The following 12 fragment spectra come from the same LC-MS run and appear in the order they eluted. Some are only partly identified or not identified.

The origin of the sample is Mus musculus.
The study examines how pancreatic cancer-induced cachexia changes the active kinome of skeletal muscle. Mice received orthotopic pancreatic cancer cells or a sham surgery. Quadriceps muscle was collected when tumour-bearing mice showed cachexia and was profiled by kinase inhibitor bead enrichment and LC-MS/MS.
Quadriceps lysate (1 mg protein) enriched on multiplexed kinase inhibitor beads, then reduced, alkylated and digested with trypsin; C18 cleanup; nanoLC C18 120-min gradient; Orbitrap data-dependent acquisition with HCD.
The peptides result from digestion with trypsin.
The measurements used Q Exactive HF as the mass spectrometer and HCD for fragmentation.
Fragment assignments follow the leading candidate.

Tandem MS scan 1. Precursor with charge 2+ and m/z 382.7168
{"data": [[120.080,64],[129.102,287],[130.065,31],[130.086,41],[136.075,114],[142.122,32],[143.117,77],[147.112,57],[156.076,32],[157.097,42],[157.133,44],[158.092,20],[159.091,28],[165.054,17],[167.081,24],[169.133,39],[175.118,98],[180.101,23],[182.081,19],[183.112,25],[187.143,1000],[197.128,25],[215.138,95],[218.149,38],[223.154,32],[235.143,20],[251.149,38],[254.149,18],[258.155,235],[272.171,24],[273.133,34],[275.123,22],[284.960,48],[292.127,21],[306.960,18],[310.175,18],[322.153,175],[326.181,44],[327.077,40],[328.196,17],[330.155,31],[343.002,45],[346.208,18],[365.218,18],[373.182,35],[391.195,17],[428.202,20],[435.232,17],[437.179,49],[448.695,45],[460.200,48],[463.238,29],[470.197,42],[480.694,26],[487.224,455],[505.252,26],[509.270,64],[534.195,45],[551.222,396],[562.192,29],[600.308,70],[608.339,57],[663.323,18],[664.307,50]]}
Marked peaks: 147.112 (y1); 218.149 (y2); 346.208 (y3); 509.270 (y4); 608.339 (y5); 157.097 (b2); 130.086 (y1-NH3); 328.196 (y3-H2O); 600.308 (b6-H2O); 129.102 (a2); 136.075 (immonium Y)
Possible identities:
- GVVYQAK - 75%

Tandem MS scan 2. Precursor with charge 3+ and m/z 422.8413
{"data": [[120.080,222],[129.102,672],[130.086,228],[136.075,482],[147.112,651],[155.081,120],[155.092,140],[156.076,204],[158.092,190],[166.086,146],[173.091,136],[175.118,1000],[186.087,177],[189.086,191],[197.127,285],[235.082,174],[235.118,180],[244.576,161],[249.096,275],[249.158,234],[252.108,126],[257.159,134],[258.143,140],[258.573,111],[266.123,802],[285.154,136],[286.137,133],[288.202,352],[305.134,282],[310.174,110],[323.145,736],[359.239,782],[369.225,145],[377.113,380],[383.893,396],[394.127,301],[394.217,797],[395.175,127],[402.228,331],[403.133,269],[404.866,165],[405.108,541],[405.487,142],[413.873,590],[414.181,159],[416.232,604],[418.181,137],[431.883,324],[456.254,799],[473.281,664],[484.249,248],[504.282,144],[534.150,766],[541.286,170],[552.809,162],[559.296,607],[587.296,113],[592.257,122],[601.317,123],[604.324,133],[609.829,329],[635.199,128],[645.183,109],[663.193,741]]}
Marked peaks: 175.118 (y1); 288.202 (y2); 359.239 (y3); 473.281 (y4); 604.324 (y5); 252.108 (b2); 405.108 (b3); 534.150 (b4); 663.193 (b5); 158.092 (y1-NH3); 456.254 (y4-NH3); 587.296 (y5-NH3); 235.082 (b2-NH3); 258.573 (b4-H2O++); 645.183 (b5-H2O); 377.113 (a3); 635.199 (a5)
Possible identities:
- NHEEEMNALR with an aluminium ion in place of three protons (+23.958 Da) (unlocalised) - 90%

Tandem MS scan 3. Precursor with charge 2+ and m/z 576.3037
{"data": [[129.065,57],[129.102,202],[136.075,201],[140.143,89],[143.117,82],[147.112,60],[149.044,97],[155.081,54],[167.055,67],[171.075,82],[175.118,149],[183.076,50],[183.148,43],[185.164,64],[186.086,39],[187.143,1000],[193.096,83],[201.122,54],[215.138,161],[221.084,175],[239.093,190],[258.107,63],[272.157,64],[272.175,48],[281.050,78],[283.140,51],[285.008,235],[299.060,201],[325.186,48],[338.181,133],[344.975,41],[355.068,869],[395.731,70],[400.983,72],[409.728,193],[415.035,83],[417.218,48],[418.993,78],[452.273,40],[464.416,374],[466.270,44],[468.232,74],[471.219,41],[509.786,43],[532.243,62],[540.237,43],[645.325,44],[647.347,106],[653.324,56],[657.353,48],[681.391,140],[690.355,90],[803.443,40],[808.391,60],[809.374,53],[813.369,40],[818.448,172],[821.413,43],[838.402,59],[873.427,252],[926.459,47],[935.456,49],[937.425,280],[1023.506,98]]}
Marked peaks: 471.219 (y4); 813.369 (y7); 926.459 (y8); 1023.506 (y9); 681.391 (b6); 818.448 (b7); 409.728 (b7++); 466.270 (b8++); 509.786 (b9++)
Possible identities:
- KPLNIDHLSD - 90%

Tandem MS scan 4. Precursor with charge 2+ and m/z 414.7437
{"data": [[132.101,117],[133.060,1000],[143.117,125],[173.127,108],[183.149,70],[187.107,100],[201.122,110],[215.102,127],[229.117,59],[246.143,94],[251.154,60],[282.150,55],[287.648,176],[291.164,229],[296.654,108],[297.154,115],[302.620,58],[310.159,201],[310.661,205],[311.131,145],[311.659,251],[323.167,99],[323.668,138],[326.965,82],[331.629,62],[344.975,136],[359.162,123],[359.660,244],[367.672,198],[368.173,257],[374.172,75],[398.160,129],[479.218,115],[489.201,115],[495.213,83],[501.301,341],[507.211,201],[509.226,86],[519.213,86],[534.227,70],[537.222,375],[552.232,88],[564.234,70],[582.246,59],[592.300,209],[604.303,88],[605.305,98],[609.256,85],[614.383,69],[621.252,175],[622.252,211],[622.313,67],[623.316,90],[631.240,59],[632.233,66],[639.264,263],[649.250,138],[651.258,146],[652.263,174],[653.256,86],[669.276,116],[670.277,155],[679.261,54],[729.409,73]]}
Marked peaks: 291.164 (y3); 501.301 (y5); 251.154 (y5++); 614.383 (y6); 729.409 (y7); 215.102 (b2); 187.107 (a2)
Possible identities:
- VDIPISGK - 65%

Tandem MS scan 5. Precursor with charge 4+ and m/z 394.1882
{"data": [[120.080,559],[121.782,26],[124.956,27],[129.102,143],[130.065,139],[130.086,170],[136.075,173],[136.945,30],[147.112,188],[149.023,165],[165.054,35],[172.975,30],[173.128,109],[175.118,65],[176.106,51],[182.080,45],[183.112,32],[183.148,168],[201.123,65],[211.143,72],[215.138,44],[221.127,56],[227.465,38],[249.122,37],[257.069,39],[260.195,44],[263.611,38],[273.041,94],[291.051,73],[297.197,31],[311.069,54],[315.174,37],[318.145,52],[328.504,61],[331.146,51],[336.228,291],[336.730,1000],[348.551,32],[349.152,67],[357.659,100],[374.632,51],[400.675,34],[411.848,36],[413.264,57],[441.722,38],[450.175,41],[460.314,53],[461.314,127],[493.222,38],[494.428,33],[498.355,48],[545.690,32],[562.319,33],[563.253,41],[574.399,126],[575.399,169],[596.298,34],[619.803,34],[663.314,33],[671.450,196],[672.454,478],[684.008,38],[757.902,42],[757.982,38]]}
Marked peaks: -
Possible identities: no confident match

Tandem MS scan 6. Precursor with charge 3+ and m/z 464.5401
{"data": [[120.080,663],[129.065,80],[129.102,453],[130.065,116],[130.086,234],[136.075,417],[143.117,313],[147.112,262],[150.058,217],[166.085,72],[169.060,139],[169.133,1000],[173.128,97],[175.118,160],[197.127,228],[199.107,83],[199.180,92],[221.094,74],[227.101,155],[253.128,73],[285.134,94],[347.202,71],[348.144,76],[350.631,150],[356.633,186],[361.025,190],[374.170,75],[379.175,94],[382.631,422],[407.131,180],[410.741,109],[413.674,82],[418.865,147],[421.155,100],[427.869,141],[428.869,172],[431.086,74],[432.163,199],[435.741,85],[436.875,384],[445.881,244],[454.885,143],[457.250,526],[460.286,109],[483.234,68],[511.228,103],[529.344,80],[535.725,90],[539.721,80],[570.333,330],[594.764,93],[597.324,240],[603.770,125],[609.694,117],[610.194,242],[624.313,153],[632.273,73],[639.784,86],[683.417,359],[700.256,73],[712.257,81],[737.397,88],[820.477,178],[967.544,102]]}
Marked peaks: 147.112 (y1); 603.770 (y10++); 712.257 (b6); 129.102 (y1-H2O); 130.086 (y1-NH3); 594.764 (y10-H2O++); 169.060 (b2-NH3); 120.080 (immonium F); 136.075 (immonium Y)
Possible identities:
- GQPYIDEVGTFK with a calcium ion in place of two protons (+37.947 Da) (unlocalised) - 40%

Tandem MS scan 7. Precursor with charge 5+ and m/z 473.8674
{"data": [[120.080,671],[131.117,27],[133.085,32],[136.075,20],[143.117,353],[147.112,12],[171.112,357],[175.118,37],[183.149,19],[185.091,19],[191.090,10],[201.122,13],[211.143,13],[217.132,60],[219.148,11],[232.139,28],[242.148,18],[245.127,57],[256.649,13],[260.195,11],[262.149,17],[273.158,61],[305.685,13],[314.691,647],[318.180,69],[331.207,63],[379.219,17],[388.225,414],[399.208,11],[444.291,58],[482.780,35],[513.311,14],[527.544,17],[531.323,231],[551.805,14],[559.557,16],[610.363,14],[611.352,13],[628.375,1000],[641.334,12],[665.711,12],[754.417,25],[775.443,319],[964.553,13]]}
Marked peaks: 175.118 (y1); 262.149 (y2); 399.208 (y3); 256.649 (y4++); 641.334 (y5); 754.417 (y6); 964.553 (y8); 482.780 (y8++); 665.711 (y17+++); 242.148 (b2); 120.080 (immonium F)
Possible identities:
- LQEVVRPPPTFHPILELHSR - 90%

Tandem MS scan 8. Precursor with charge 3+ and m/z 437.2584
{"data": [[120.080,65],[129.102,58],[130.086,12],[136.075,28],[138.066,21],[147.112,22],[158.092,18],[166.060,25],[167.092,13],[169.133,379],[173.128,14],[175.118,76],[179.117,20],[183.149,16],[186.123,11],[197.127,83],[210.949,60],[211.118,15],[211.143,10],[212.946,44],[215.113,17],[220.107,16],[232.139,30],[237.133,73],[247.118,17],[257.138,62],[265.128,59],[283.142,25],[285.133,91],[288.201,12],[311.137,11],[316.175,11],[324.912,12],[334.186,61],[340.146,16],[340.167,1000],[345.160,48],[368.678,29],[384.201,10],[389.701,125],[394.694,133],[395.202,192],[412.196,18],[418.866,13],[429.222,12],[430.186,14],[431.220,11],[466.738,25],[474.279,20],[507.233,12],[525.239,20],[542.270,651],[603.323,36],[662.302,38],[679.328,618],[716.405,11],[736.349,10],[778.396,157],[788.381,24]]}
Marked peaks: 175.118 (y1); 288.201 (y2); 474.279 (y3); 603.323 (y4); 716.405 (y5); 186.123 (b2); 158.092 (y1-NH3)
Possible identities:
- GKPLPTIEWLR - 70%

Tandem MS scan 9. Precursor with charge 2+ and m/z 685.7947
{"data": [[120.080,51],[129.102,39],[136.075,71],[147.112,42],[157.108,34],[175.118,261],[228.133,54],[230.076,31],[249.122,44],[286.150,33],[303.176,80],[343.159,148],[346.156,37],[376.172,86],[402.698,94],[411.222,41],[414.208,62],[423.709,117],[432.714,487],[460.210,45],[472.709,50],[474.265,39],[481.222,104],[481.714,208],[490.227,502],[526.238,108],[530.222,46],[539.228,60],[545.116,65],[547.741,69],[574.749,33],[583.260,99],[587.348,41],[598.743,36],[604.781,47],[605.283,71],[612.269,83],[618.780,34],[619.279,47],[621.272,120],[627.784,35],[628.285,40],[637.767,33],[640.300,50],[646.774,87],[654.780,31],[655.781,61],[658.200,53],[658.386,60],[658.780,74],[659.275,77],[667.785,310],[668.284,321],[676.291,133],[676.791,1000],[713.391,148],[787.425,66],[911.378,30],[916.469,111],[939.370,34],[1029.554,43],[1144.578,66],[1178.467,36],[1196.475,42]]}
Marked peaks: 175.118 (y1); 303.176 (y2); 713.391 (y6); 547.741 (y9++); 621.272 (y10++); 545.116 (b4); 658.200 (b5); 939.370 (b8); 1196.475 (b10); 157.108 (y1-H2O); 286.150 (y2-NH3); 414.208 (y3-H2O); 539.228 (y9-NH3++); 612.269 (y10-H2O++); 1178.467 (b10-H2O); 249.122 (a2); 911.378 (a8); 676.791 (p-H2O++); 411.222 (int PLAE); 120.080 (immonium F)
Possible identities:
- EFDDLPLAEQR, carrying a calcium ion in place of two protons (+37.947 Da) at an undetermined site - 90%

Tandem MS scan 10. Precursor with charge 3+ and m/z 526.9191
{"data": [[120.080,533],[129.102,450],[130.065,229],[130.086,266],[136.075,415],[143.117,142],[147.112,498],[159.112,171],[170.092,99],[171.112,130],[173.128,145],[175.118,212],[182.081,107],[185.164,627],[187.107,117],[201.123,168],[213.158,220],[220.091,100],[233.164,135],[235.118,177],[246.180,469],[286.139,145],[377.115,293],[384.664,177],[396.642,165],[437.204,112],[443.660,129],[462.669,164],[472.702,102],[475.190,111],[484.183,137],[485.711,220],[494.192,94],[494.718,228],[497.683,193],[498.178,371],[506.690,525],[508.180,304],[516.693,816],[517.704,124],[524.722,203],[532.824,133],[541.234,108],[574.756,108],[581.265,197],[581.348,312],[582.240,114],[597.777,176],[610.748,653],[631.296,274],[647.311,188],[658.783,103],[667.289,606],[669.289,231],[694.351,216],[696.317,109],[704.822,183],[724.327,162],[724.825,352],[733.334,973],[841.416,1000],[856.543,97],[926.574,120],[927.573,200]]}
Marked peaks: 147.112 (y1); 246.180 (y2); 541.234 (y9++); 597.777 (y10++); 647.311 (y11++); 704.822 (y12++); 733.334 (y13++); 171.112 (b2); 286.139 (b3); 129.102 (y1-H2O); 130.086 (y1-NH3); 696.317 (y12-NH3++); 724.327 (y13-H2O++); 724.825 (y13-NH3++); 143.117 (a2)
Possible identities:
- LGDVISIQPC(+57.02)PDVK + a calcium ion in place of two protons (+37.947 Da) (site open) - 90%

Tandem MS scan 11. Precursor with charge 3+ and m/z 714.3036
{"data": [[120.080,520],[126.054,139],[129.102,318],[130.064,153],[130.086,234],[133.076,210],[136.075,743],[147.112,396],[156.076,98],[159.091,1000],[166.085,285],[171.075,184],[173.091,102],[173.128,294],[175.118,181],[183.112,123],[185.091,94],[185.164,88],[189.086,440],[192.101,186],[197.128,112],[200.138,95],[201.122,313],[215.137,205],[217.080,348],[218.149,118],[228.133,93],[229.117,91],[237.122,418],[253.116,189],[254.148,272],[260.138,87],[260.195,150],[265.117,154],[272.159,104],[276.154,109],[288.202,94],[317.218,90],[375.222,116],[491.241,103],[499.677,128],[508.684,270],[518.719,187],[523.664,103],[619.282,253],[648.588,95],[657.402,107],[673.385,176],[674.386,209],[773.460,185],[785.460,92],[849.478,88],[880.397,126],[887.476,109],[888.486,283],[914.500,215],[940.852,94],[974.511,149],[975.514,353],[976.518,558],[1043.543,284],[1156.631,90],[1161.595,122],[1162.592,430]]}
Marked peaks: -
Possible identities: unknown

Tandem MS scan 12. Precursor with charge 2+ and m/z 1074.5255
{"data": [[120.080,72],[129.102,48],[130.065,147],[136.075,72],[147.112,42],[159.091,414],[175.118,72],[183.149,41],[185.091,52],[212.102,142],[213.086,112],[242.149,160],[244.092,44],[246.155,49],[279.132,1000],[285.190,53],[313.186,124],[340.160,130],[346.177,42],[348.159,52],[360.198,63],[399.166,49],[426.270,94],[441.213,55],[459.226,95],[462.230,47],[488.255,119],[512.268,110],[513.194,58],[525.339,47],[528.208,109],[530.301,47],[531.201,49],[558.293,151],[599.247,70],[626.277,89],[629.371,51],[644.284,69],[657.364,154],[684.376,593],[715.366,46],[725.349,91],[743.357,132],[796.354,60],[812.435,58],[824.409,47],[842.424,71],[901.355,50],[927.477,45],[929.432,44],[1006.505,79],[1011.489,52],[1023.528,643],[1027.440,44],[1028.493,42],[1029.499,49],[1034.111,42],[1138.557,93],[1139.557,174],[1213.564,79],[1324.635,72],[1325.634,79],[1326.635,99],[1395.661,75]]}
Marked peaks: 279.132 (y2); 725.349 (y6); 531.201 (b5); 644.284 (b6); 743.357 (b7); 842.424 (b8); 1028.493 (b10); 1213.564 (b12); 513.194 (b5-H2O); 626.277 (b6-H2O); 824.409 (b8-H2O); 244.092 (int DAG); 346.177 (int M(+15.99)VV); 348.159 (int TM(+15.99)V); 459.226 (int PLTM(+15.99)); 558.293 (int PLTM(+15.99)V); 657.364 (int PLTM(+15.99)VV); 136.075 (immonium Y); 1029.499 (b10 isotope)
Possible identities:
- TADQDLVVDAGQPLTM(+15.99)VVPY - 65%
- TADQDLVVDAGQP(+15.99)LTMVVPY - 25%